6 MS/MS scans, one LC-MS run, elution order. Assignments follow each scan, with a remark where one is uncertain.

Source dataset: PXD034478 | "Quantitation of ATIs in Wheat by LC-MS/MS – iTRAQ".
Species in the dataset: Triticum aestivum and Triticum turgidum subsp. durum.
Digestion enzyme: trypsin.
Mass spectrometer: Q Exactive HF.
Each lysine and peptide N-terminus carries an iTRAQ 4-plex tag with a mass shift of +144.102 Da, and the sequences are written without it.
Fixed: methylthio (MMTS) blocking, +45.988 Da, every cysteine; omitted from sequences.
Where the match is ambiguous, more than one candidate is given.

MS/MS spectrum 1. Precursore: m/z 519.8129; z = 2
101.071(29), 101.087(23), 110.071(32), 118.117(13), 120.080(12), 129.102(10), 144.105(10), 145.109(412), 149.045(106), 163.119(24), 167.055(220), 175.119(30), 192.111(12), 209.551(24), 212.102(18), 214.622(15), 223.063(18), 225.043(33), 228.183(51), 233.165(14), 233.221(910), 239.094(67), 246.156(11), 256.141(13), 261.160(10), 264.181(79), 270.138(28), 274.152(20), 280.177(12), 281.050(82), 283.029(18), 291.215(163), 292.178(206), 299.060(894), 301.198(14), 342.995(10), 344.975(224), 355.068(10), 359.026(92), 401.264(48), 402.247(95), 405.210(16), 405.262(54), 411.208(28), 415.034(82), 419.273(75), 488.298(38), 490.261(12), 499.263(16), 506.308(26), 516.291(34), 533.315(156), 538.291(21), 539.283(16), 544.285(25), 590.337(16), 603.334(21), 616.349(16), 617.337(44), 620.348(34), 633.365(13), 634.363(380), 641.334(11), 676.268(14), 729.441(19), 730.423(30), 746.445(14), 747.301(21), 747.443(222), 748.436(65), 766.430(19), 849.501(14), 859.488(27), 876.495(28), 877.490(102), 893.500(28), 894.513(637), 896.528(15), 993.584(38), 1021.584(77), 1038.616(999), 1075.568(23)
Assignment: unassigned

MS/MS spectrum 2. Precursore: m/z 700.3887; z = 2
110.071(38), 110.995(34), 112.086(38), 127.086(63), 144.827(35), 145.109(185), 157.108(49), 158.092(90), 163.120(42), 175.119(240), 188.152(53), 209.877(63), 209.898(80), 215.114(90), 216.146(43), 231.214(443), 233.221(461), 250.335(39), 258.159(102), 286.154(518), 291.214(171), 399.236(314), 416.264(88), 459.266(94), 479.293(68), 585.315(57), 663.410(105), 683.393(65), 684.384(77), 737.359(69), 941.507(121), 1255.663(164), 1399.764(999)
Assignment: ATAAYDALSTK (65%)
Labelled peaks: 291.214: y1 | 479.293: y3 | 663.410: y5 | 941.507: y7 | 216.146: b1 | 459.266: b4 | 737.359: b6 | 188.152: a1 | 1399.764: parent | 145.109: whole tag

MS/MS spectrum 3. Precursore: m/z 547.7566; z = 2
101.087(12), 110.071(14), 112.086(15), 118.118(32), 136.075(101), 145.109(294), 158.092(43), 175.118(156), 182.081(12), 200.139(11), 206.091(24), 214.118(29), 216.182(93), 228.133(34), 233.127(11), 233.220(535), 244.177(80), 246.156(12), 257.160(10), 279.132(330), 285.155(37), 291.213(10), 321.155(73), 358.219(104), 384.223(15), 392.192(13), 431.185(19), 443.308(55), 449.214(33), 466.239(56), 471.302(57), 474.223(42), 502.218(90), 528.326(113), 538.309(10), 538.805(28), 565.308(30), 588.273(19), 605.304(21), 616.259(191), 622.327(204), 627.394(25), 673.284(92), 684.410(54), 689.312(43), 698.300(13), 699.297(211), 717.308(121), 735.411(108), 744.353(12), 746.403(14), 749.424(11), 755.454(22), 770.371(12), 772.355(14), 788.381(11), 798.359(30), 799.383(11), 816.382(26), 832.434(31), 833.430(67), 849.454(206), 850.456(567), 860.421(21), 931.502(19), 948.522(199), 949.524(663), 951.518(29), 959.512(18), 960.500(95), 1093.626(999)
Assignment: no reliable match
Part of the spectrum fits: VNLGVGAYR, charge 2, m/z 546.82; its peaks: 175.118: y1 | 358.219: b2 | 466.239: y4 | 471.302: b3 | 528.326: b4 | 565.308: y5 | 622.327: y6 | 627.394: b5 | 735.411: y7 | 755.454: b7 | 849.454: y8

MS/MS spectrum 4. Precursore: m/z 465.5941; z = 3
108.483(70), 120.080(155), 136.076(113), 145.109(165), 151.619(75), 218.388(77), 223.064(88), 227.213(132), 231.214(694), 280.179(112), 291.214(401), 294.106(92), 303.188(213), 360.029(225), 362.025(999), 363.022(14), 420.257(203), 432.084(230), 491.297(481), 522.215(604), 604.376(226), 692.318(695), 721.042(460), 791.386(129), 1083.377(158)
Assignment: CIDIGVLAEK (95%)
Share of listed intensity explained: 44%
Labelled peaks: 291.214: y1 | 420.257: y2 | 491.297: y3 | 604.376: y4 | 294.106: b1 | 522.215: b3 | 692.318: b5 | 791.386: b6 | 145.109: whole tag

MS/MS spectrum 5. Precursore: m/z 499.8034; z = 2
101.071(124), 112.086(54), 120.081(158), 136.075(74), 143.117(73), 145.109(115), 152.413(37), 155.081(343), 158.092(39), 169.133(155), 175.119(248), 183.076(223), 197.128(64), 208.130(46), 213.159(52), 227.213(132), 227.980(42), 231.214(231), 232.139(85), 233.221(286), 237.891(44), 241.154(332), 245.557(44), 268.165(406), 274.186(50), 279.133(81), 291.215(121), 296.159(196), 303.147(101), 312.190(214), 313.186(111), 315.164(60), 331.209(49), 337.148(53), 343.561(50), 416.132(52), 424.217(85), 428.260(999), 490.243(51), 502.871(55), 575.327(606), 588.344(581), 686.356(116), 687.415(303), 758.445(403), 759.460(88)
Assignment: unidentified

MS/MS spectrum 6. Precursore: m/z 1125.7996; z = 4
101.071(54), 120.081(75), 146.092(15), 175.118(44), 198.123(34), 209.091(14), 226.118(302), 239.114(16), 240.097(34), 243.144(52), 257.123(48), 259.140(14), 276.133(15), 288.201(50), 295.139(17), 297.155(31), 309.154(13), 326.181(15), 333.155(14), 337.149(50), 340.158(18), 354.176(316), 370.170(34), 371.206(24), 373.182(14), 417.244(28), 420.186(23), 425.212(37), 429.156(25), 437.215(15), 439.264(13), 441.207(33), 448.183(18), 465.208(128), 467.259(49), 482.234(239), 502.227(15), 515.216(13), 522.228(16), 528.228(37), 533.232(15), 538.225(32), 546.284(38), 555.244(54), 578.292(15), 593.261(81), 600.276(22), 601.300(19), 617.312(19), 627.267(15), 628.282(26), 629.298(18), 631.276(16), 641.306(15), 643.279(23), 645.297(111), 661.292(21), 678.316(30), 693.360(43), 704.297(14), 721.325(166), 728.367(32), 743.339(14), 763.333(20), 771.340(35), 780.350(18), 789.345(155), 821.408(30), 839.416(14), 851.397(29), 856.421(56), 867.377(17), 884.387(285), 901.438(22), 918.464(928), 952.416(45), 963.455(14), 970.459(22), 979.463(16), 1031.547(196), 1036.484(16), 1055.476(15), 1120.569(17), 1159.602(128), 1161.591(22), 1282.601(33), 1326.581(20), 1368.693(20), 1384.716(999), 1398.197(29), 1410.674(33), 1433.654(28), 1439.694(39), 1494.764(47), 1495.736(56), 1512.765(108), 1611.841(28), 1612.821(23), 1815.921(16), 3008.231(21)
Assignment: no reliable match